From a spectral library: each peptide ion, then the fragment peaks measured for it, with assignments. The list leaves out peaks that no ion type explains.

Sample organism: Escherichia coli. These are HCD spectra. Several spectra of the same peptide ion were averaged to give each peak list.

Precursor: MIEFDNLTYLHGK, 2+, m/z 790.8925
110.072	8 H immonium
120.081	7 F immonium
129.102	5 y1-H2O
130.086	2 y1-NH3
136.076	4 Y immonium
147.113	3 y1
186.124	2 y2-H2O
187.108	1 y2-NH3
195.088	4 int(HG)
197.128	2 int(LT-H2O)
200.139	8 int(NL-CO)
204.134	12 y2
215.139	4 int(LT)
217.137	100 a2
228.134	3 int(NL)
230.077	2 int(DN)
243.134	6 int(IE)
245.132	29 b2
249.123	5 int(EF-CO)
251.150	3 int(LH)
259.108	3 int(EF-H2O)
277.118	1 int(EF)
323.182	4 y3-H2O
341.193	27 y3
374.135	3 int(EFD-H2O)
374.174	14 b3
377.146	2 int(FDN)
392.145	2 int(EFD)
414.213	2 int(YLH)
454.277	10 y4
515.260	2 int(TYLH)
617.341	9 y5
700.372	5 y6-H2O
718.388	15 y6
831.472	5 y7
928.492	1 y8-NH3
945.515	8 y8
1043.520	2 y9-NH3
1060.542	11 y9
1190.577	2 y10-NH3
1207.608	14 y10
1318.642	4 y11-H2O
1336.653	15 y11
1449.737	1 y12
ID confidence: high

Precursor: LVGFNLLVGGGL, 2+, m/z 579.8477
86.097	100 L/I immonium
87.055	6 N immonium
115.050	3 int(GG)
120.081	22 F immonium
129.102	12 int(VG-CO)
132.102	33 y1
157.096	2 int(VG)
171.112	2 y2-H2O
172.071	8 int(GGG)
185.165	21 a2
189.123	51 y2
199.181	2 int(LL-CO)
213.160	11 b2
214.119	7 int(VGG)
227.175	3 int(LL)
228.134	3 y3-H2O
246.145	7 y3
270.182	5 b3
285.156	11 y4-H2O
303.167	16 y4
319.138	4 int(GFN)
341.218	3 int(NLL)
402.235	10 y5
432.223	8 int(GFNL)
514.266	2 b5-NH3
515.320	3 y6
531.287	7 b5
627.344	7 b6-NH3
740.438	2 b7-NH3
ID confidence: high